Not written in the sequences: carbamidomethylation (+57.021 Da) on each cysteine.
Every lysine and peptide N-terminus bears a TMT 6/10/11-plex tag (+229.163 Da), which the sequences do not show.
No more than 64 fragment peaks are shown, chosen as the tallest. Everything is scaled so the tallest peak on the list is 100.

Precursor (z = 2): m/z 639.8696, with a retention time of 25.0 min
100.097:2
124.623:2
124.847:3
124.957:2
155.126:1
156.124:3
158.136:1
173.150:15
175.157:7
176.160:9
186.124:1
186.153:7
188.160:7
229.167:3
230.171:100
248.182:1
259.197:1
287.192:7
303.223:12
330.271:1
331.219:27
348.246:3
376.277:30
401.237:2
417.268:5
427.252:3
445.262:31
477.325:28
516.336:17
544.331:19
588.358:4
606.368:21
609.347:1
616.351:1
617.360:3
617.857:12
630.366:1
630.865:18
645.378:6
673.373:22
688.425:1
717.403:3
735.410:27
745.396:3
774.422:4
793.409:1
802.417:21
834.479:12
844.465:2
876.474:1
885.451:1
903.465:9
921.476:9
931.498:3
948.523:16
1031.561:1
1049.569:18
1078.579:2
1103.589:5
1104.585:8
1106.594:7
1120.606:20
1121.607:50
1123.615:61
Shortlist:
* TNVEETK (0.99)
Monoisotopic mass: 1277.7233 Da; Precursor mass error: +1.1 ppm; Share of listed intensity explained: 60%; Cleavages seen: 6 of 6; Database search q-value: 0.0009
Annotated peaks: [(376.277, "y1"), (477.325, "y2"), (606.368, "y3"), (735.410, "y4"), (834.479, "y5"), (948.523, "y6"), (331.219, "b1"), (445.262, "b2"), (544.331, "b3"), (673.373, "b4"), (802.417, "b5"), (903.465, "b6"), (588.358, "y3-H2O"), (717.403, "y4-H2O"), (931.498, "y6-NH3"), (427.252, "b2-H2O"), (885.451, "b6-H2O"), (303.223, "a1"), (417.268, "a2"), (516.336, "a3"), (645.378, "a4"), (774.422, "a5"), (630.865, "precursor-H2O(2+)"), (230.171, "cleaved tag")]

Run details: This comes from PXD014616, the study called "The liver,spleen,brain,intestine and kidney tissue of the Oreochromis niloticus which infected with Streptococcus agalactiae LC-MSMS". The sample comes from Oreochromis niloticus niloticus. Proteolysis: trypsin. Mass spectrometer Q Exactive, fragmentation HCD.